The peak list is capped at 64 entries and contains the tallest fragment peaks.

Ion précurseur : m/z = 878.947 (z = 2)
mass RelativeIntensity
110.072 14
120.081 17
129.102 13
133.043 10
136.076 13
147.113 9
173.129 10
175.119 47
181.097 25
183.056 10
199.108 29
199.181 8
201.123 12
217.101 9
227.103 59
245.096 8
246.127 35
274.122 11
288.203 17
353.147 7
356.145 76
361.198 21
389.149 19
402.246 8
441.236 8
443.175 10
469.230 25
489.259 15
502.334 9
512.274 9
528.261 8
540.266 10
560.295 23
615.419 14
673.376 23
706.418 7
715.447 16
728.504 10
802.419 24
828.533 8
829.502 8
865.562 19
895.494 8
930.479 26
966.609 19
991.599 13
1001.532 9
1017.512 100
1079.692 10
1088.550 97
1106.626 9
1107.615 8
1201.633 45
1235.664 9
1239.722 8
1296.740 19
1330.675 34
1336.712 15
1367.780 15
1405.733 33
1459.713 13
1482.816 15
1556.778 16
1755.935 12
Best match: LSPEELASQELAQWR (prob. 0.99)
Modifications: none
Chemical formula: C77H121N21O26
Measured neutral mass: 1755.879 Da
Fragment matches: 173.13 = a2, 175.12 = y1, 199.11 = internal PE-CO, 201.12 = b2, 227.10 = internal PE, 356.15 = internal PEE, 361.20 = y2, 443.18 = internal SPEE, 469.23 = internal PEEL, 489.26 = y3, 540.27 = internal PEELA, 560.30 = y4, 673.38 = y5, 802.42 = y6, 930.48 = y7, 1017.51 = y8, 1088.55 = y9, 1201.63 = y10, 1330.68 = y11, 1459.71 = y12, 1556.78 = y13

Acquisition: The study covers Spodoptera frugiperda and Trichoplusia ni. Recorded for this sample: strain: Sf21; material: cells; extract: tryptic peptides, high pH reversed-phase prefractionated; method: MaxQuant Andromeda peak list, HCD FTMS. Proteins were proteolysed with trypsin. Multiply charged fragments may be listed at their singly charged m/z, since the data were charge-deconvoluted.